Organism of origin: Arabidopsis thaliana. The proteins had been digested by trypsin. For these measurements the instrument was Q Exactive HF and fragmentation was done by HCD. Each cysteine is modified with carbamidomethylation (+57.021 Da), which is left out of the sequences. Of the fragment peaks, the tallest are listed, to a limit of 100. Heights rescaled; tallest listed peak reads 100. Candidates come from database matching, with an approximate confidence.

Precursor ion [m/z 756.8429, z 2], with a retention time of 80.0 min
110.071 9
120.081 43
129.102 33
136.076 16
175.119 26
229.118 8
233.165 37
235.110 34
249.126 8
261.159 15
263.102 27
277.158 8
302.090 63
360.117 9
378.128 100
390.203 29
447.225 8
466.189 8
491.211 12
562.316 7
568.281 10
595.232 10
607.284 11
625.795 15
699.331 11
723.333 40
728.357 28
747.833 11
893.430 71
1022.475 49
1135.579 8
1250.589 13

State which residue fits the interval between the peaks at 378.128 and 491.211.
Delta = 113.083; match: leucine or isoleucine (L/I) (residue mass 113.084).

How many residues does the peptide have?
The peptide is 12 residues long.

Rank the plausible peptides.
DFDLEGLKECMR
Est. probability: 99%

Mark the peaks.
378.128 -> b3; 893.430 -> y7; 1022.475 -> y8; 120.081 -> imm(F); 723.333 -> y5; 235.110 -> a2; 263.102 -> b2; 175.119 -> y1; 625.795 -> y10^2+; 1250.589 -> y10; 491.211 -> b4; 747.833 -> precursor-18^2+; 699.331 -> y11^2+; 595.232 -> y4; 568.281 -> y9^2+; 360.117 -> b3-18; 229.118 -> internal-DL; 447.225 -> y7^2+; 466.189 -> y3

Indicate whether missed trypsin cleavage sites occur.
Missed cleavages: 1; C-terminal to K8.

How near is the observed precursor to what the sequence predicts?
The m/z calculates to 756.8447, so the error is -2.4 ppm.